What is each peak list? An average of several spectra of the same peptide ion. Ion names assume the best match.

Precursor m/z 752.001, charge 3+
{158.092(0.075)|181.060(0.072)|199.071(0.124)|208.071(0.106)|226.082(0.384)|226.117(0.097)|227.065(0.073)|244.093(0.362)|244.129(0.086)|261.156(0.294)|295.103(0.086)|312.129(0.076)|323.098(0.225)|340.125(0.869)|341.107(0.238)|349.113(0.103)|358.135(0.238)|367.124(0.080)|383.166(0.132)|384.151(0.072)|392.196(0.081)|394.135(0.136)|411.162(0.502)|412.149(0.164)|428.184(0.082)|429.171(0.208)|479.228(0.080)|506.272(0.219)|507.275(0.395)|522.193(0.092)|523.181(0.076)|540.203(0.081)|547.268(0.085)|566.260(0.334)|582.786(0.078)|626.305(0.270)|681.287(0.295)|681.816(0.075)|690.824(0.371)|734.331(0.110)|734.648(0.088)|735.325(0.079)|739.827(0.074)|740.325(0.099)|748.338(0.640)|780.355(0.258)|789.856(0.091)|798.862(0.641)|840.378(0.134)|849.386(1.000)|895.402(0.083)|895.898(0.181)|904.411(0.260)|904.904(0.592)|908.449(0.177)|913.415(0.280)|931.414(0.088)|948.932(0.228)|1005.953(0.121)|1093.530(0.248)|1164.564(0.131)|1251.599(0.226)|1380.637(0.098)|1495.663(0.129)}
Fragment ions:
| m/z | ion |
|---|---|
| 261.156 | y(2) |
| 392.196 | y(3) |
| 479.228 | y(4) |
| 566.260 | y(5) |
| 681.287 | y(6) |
| 780.355 | y(7) |
| 908.449 | y(8) |
| 1093.530 | y(10) |
| 547.268 | y(10)^2 |
| 1164.564 | y(11) |
| 582.786 | y(11)^2 |
| 1251.599 | y(12) |
| 626.305 | y(12)^2 |
| 1380.637 | y(13) |
| 690.824 | y(13)^2 |
| 1495.663 | y(14) |
| 748.338 | y(14)^2 |
| 798.862 | y(15)^2 |
| 849.386 | y(16)^2 |
| 913.415 | y(17)^2 |
| 948.932 | y(18)^2 |
| 1005.953 | y(19)^2 |
| 244.093 | b(2) |
| 358.135 | b(3) |
| 429.171 | b(4) |
| 244.129 | y(2)-NH3 |
| 681.816 | y(13)-H2O^2 |
| 739.827 | y(14)-NH3^2 |
| 789.856 | y(15)-H2O^2 |
| 840.378 | y(16)-H2O^2 |
| 904.411 | y(17)-H2O^2 |
| 904.904 | y(17)-NH3^2 |
| 226.082 | b(2)-H2O |
| 227.065 | b(2)-NH3 |
| 340.125 | b(3)-H2O |
| 341.107 | b(3)-NH3 |
| 411.162 | b(4)-H2O |
| 412.149 | b(4)-NH3 |
| 540.203 | b(5)-NH3 |
| 428.184 | NNAQ internal |
| 740.325 | y(14)-NH3^2+i |
Rank 1: ENNAQTTN(deam)ESAGQKVDSSMNK (secure)
Modified residues: deamidation on N8 | Molecular formula: C87H144N28O40S | Bonds covered: 17 of 20 | Protein match: Osmotically-inducible protein Y (osmY, P0AFH8) | Location: 29-49 | Organism: Escherichia coli | Order not shown by the fragments: E1-N2, G12-Q13, N20-K21

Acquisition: The sample derives from Escherichia coli. Dissociation method: HCD.